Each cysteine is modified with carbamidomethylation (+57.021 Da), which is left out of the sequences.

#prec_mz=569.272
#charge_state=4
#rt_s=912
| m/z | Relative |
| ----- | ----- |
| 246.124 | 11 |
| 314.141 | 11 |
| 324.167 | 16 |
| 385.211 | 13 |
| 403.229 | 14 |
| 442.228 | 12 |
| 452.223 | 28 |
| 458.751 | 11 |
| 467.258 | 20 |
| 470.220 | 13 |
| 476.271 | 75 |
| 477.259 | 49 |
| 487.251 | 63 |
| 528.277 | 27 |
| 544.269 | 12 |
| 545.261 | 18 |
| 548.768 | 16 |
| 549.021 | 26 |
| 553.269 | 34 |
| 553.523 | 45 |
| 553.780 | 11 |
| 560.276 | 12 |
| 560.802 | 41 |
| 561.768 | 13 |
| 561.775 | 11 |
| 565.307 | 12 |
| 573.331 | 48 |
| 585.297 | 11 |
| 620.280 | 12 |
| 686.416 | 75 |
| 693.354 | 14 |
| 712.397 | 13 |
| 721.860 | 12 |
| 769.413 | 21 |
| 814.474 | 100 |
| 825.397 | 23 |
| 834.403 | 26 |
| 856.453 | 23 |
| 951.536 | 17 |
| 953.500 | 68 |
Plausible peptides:
- M[+15.9949]ETTKPESWNTPSGPKPENK, 0.90
Monoisotopic mass: 2273.0634 Da
Intensity explained: 42%
Backbone bonds with an ion: 7 of 19
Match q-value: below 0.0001
Assigned peaks: y4 = 487.251, y6 = 712.397, y7 = 769.413, y7++ = 385.211, y8 = 856.453, y9 = 953.500, y9++ = 477.259, y12+++ = 452.223, y15++ = 834.403, y4-NH3 = 470.220, y15-H2O++ = 825.397, precursor-CH4SO++++ = 553.269, int KPES = 442.228, int PSGPK = 467.258, precursor-CH4SO++++ isotope = 553.523

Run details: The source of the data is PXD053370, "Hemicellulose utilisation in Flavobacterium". Sample from Flavobacterium sp. F52. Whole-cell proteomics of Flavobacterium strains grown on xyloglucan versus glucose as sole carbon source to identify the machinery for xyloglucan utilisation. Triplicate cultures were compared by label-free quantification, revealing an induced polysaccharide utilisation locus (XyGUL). Sample conditions: strain: DSM2064 (UW101); material: whole cells; medium: minimal A medium with xyloglucan. Proteins were subjected to digestion with trypsin. For these measurements the instrument was Orbitrap Fusion.